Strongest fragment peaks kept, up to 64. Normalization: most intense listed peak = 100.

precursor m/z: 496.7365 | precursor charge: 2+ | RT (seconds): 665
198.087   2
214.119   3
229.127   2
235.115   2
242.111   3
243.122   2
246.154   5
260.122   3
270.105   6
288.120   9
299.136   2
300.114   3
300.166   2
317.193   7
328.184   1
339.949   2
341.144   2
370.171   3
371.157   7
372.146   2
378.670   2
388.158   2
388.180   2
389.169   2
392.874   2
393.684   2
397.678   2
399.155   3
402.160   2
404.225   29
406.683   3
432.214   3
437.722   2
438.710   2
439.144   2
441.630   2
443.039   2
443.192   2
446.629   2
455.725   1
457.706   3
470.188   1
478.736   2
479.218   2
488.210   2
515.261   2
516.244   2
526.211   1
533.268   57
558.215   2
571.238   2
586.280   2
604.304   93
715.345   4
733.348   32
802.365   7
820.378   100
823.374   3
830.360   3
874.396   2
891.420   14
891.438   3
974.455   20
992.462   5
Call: TASEAESAAR - 99%
Mods: none
Chemical formula: C38H65N13O18
Monoisotopic mass: 991.4571 Da
Precursor mass error: +1.4 ppm
Bond coverage: 8 of 9
From protein: Outer membrane pilus secretion channel CpaC (cpaC, A0A0H3CC36)
Precursor neutral mass: 991.458 Da
Order not shown by the fragments: A9-R10
Peak assignments: 246.154 = y2+, 317.193 = y3+, 404.225 = y4+, 533.268 = y5+, 604.304 = y6+, 733.348 = y7+, 820.378 = y8+, 891.420 = y9+, 260.122 = b3+, 389.169 = b4+, 229.127 = y2-NH3+, 300.166 = y3-NH3+, 515.261 = y5-H2O+, 516.244 = y5-NH3+, 802.365 = y8-H2O+, 874.396 = y9-NH3+, 242.111 = b3-H2O+, 371.157 = b4-H2O+, 571.238 = b6-H2O+, 992.462 = precursor+, 288.120 = internal ASE

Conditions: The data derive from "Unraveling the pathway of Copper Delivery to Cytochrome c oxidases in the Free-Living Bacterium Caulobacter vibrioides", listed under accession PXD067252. The specimen is from Caulobacter vibrioides NA1000. Sample conditions: strain: NA1000; material: whole cells. The digest was prepared with trypsin. The data come from timsTOF Pro.